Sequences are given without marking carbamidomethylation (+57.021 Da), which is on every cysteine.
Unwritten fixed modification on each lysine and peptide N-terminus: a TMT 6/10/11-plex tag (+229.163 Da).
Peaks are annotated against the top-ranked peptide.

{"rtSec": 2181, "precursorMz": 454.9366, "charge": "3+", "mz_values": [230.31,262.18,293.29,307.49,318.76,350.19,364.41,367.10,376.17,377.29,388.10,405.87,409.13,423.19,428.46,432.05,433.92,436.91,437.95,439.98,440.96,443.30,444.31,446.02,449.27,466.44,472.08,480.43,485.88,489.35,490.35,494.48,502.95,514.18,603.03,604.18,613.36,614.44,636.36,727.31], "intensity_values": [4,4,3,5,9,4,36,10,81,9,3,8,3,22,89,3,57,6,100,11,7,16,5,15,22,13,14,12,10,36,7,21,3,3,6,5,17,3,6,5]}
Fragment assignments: {"y3 2+": 318.76, "b4 2+": 364.41, "b1 or y4-NH3 2+": 367.10, "y1": 376.17, "y1 isotope": 377.29, "b5 2+": 437.95, "y2": 489.35, "y2 isotope": 490.35, "b6 2+": 494.48, "b3": 613.36, "b3 isotope": 614.44, "y3": 636.36, "b4": 727.31}
Call: HVFNM(ox)LK
Posterior probability: 0.99
Close rivals: none in contention
PTMs: oxidation on M5
Formula: C57[13C]8H105N13[15N]2O14S
Theoretical neutral mass: 1361.7895 Da
Mass error: -1.1 ppm
Bonds covered: 4 of 6
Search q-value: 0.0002
Protein: Amyloid-beta precursor protein (APP, P05067)
Residues: 489-495
Protein's organism: Homo sapiens
Residues whose order the peaks leave open: H1-F3

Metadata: Derived from Homo sapiens. The study tests whether modulating Wnt signalling (WNT3A, WNT4, WNT5A, WNT5B, WNT5A plus WNT5B, or the tankyrase inhibitor G007-LK) helps hiPSC-derived stage 7 insulin-producing cells mature toward adult human islets. Cells from three hiPSC lines at stages S6, S7 day 7, S7 day 14 and Wnt-modulated S7 cells, together with pooled adult human islets, were compared by TMT 11-plex global proteomics. Each LC-MS run is one basic-pH fraction of a multiplexed pool, so each run holds all conditions. Cells and islets lysed, FASP digestion, TMT 11-plex labelling, offline basic pH reversed-phase fractionation into 12 fractions; nanoLC (Accucore C18, 2.5 h gradient) on Orbitrap Fusion with multi-notch SPS-MS3 quantification. Sample conditions: run type: fraction series; material: hiPSC-derived pancreatic endocrine cells and adult pancreatic islets (mixed in TMT pool); extract: basic pH reversed-phase peptide fraction. For digestion, trypsin was used. Tandem mass spectra were obtained on Orbitrap Fusion by means of CID fragmentation. Low-resolution MS/MS; allow 0.5 m/z on fragment masses.